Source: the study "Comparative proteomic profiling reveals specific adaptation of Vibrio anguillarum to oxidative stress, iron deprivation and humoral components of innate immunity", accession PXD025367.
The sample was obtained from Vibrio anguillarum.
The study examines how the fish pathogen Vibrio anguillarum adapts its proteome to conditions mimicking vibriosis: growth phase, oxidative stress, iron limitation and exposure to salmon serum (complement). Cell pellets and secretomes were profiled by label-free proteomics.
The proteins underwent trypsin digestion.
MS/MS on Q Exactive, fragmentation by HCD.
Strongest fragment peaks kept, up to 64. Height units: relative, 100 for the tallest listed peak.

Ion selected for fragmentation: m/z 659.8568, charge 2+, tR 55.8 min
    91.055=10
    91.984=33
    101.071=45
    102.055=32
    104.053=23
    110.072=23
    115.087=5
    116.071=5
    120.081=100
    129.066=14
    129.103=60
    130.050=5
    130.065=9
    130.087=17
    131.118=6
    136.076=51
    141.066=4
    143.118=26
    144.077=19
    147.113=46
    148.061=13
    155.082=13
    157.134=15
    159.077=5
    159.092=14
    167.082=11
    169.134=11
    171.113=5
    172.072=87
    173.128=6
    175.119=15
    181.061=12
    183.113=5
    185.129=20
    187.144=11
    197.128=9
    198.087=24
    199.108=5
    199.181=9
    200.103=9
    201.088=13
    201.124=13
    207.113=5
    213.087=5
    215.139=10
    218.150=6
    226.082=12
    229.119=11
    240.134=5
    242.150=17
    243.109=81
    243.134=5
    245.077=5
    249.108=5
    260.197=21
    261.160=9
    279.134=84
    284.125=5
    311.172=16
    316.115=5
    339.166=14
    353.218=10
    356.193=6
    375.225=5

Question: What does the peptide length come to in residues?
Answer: It contains 11 residues.

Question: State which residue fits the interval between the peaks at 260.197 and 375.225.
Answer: Delta = 115.028; match: aspartate (D) (residue mass 115.027).

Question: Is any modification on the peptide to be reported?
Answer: Yes, the peptide is modified: carbamylation on the N-terminus.

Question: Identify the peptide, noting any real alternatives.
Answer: (+43.01)-QAIQFLAEDLK
Est. probability: 0.90
Other possibilities: none found

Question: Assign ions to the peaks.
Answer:
- y1 +K, 147.113
- y2 +L, 260.197
- y3 +D, 375.225
- b1 +(+43.01)-Q, 172.072
- b2 +A, 243.109
- b3 +I, 356.193
- y1-H2O, 129.103
- y1-NH3, 130.087
- b2-NH3, 226.082
- b3-NH3, 339.166
- a1, 144.077
- int. AED, 316.115
- Imm-Q, 101.071
- Imm-E, 102.055
- Imm-F, 120.081

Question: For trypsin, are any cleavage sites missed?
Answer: Zero.

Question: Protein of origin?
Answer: DUF1887 family protein (ERJ77_02235, A0AAW4B8Z1), residues 71 to 81; number of other genes with the same peptide: 1.